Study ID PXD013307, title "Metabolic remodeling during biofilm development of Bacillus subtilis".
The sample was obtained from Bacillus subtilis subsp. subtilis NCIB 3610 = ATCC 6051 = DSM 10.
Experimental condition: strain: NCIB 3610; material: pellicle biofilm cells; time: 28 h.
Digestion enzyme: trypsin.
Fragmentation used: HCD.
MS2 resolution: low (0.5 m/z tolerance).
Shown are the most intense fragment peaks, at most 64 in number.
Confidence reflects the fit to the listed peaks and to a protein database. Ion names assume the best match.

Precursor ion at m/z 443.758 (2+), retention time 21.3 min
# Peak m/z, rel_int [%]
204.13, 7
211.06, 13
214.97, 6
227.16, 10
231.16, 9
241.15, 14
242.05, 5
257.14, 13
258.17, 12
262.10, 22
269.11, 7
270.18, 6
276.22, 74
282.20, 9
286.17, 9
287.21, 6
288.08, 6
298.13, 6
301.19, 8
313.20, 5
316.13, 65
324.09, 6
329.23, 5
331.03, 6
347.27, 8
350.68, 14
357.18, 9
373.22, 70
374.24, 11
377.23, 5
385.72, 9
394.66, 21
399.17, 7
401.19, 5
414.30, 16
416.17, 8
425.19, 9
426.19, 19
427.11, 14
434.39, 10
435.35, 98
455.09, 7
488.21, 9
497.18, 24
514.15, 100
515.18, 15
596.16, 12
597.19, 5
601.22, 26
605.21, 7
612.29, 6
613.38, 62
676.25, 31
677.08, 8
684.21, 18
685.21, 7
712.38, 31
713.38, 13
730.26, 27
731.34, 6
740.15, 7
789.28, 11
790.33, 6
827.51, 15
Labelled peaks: 373.22 = y3 +VVR, 488.21 = y4 +D, 601.22 = y5 +L, 301.19 = y5^2+, 730.26 = y6 +E, 286.17 = b2 +RE, 399.17 = b3 +L, 514.15 = b4 +D, 613.38 = b5 +V, 712.38 = b6 +V, 257.14 = y2-NH3, 269.11 = b2-NH3, 497.18 = b4-NH3, 596.16 = b5-NH3, 374.24 = y3 isotope, 515.18 = b4 isotope, 597.19 = b5-NH3 isotope, 713.38 = b6 isotope, 731.34 = y6 isotope
Putative peptide: RELDVVR
ID confidence: 99%
PTMs: none; Share of listed intensity explained: 41%; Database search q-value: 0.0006; Source protein: Uncharacterized protein YuaE (yuaE, O32078); Residues whose order the peaks leave open: none